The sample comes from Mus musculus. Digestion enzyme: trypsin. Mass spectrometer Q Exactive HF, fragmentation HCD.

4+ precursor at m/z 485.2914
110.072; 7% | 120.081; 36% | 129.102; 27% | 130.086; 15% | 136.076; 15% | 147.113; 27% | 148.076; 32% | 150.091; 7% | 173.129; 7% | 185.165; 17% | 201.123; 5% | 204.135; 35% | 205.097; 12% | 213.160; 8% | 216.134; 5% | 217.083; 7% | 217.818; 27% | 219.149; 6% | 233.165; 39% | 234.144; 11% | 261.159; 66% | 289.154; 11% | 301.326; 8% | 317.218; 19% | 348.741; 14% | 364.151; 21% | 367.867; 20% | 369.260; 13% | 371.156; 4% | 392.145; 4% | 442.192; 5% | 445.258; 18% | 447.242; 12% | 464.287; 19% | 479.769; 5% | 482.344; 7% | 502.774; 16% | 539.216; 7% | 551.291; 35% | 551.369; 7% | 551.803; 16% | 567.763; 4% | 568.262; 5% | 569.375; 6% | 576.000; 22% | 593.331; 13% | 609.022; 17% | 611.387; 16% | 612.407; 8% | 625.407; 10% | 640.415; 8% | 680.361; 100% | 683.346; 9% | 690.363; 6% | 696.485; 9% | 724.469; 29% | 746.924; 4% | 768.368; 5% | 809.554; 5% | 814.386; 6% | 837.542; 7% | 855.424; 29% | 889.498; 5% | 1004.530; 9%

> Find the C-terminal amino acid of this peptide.
K = lysine.

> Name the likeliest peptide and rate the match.
  IVIRELLPN(+0.98)GLRESISK: 99%

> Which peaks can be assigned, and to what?
y1-H2O = 129.102, y1-NH3 = 130.086, y1 = 147.113, a2 = 185.165, b2 = 213.160, y2-H2O = 216.134, b4-NH3^2 = 233.165, y2 = 234.144, y10^3 = 367.867, internal VIR = 369.260, y8^2 = 445.258, b4 = 482.344, y9^2 = 502.774, y10^2 = 551.291, y15^3 = 576.000, y16^3 = 609.022, b5 = 611.387, b6 = 724.469, y9 = 1004.530

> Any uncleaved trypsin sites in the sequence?
The enzyme failed to cut after R4 and R12, giving a count of 2.

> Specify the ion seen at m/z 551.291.
Peak at m/z 551.291, assigned y10^2: the last 10 residues (PNGLRESISK), charge 2+.

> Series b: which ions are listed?
b2, b4, b5 and b6.